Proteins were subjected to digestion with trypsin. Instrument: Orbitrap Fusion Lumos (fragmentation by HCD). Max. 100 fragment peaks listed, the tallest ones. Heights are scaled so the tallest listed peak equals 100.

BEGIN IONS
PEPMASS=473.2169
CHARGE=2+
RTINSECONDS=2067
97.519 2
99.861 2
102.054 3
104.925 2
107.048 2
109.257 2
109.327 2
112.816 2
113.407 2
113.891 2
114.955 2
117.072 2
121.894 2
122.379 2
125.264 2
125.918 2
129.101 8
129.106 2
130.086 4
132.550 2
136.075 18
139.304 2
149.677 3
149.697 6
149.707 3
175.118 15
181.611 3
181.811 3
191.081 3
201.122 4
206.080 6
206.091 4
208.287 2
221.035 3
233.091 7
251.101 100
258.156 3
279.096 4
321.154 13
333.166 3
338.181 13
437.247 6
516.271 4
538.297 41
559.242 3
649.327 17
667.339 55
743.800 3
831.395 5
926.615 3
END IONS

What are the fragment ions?
  175.118 y1 +R
  338.181 y2 +Y
  437.247 y3 +V
  538.297 y4 +T
  667.339 y5 +E
  279.096 b2 +DY
  321.154 y2-17
  649.327 y5-18
  251.101 a2
  201.122 internal-TV
  102.054 Imm-E
  136.075 Imm-Y

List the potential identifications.
DYETVYR
Certainty: 99%